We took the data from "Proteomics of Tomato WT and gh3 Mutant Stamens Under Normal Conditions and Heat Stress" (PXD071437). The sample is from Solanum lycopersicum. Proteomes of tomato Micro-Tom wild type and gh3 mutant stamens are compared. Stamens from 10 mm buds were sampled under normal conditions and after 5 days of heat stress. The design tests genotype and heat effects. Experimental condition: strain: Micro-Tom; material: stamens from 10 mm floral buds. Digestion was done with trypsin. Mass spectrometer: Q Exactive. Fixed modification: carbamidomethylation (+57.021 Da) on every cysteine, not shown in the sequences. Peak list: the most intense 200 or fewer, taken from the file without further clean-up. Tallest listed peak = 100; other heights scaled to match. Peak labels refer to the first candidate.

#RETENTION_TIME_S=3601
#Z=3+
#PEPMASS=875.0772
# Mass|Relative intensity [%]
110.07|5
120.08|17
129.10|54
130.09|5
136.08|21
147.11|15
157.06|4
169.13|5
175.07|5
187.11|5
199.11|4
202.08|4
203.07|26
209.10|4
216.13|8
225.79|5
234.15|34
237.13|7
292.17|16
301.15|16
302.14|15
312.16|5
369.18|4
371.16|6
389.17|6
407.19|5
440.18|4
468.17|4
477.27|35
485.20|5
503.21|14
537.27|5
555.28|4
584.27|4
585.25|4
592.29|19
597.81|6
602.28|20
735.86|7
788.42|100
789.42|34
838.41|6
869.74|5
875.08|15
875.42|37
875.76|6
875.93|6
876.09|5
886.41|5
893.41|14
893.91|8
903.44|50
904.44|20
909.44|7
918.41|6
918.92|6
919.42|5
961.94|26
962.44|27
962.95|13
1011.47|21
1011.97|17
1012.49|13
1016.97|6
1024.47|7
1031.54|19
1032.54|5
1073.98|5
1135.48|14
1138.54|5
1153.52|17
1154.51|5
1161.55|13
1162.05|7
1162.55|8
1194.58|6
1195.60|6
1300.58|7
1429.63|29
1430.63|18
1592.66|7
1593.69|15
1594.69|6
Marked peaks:
ion	m/z
y1 +K	147.11
y2 +S	234.15
y5 +GSV	477.27
y6 +D	592.29
y8 +PV	788.42
y9 +D	903.44
y10 +K	1031.54
y11 +Y	1194.58
y11++	597.81
y13++ +FE	735.86
y16++ +ADE	893.41
y17++ +H	961.94
y18++ +V	1011.47
y21++ +SNV	1161.55
b2 +SD	203.07
b3 +V	302.14
b4 +S	389.17
b5 +N	503.21
b6 +V	602.28
b8 +VH	838.41
b9 +A	909.44
b10 +D	1024.47
b11 +E	1153.52
b12 +F	1300.58
b13 +E	1429.63
b16++ +YKD	918.41
b19++ +PVD	1073.98
y1-H2O	129.10
y1-NH3	130.09
y2-H2O	216.13
y9-NH3	886.41
b4-H2O	371.16
b5-H2O	485.20
b6-H2O	584.27
b6-NH3	585.25
a2	175.07
parent+++	875.08
int(VS)	187.11
int(SN)	202.08
int(HA)	209.10
int(VH)	237.13
int(YK)	292.17
int(VSN)	301.15
int(DPV)	312.16
int(PVDG)	369.18
int(YKD)	407.19
int(PVDGSV)	555.28
H immonium	110.07
F immonium	120.08
Y immonium	136.08
y8 isotope	789.42
parent+++ isotope	875.42
parent+++ 2nd isotope	875.76
parent+++ 3rd isotope	876.09
y16++ isotope	893.91
y9 isotope	904.44
b16++ isotope	918.92
b16++ 2nd isotope	919.42
y17++ isotope	962.44
y17++ 2nd isotope	962.95
y18++ isotope	1011.97
y10 isotope	1032.54
b11 isotope	1154.51
y21++ isotope	1162.05
y21++ 2nd isotope	1162.55
b13 isotope	1430.63
Proposed peptide: SDVSNVVHADEFEYKDPVDGSVSK - 99%
Intensity explained: 90%
Backbone bonds with an ion: 19 of 23
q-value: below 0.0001
Protein match: phosphoglucomutase (alpha-D-glucose-1,6-bisphosphate-dependent) (LOC101267885, A0A3Q7G087)
Protein's organism: Solanum lycopersicum
Measured neutral mass: 2622.210 Da